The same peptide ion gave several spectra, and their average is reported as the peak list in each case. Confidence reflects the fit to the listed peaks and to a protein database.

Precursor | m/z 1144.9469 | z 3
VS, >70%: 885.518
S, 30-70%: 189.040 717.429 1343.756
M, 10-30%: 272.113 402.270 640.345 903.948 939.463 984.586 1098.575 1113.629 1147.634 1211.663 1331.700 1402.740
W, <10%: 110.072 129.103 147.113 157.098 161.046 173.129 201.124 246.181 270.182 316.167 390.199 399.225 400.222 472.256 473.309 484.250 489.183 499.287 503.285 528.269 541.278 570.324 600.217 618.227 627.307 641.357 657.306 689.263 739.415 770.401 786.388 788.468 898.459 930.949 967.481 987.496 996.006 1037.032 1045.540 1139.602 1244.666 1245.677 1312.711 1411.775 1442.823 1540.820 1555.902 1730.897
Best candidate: [Carbamyl]-LIEEEALKENTQEVHAIVPVPIASYLLNEK - 90%
Mods: carbamylation on the N-terminus
Share of listed intensity explained: 28%
Bonds covered: 14 of 29
From protein: Ribonuclease E (rne, P21513)
Location: 426-455
Order taken from the database: A6-E9, N10-H15, P19-V20, P21-L26, N28-E29
Fragment assignments: y1 +K (147.113), y3 +NE (390.199), y4 +L (503.285), y10 (1147.634), y12 +PV (1343.756), y13 +V (1442.823), y14 +I (1555.902), b1 +[Carbamyl]-L (157.098), b2 +I (270.182), b3 +E (399.225), b4 +E (528.269), b5 +E (657.306), b9 (1098.575), b15 2+ (903.948), b16 2+ +A (939.463), b17 2+ +I (996.006), b18 2+ +V (1045.540), b9-NH3 2+ (541.278), b16-NH3 2+ (930.949), b17-NH3 2+ (987.496), b18-NH3 2+ (1037.032), a1 (129.103), imm. H (110.072)

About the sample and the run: The sample originates from Escherichia coli. The spectra were recorded with HCD fragmentation.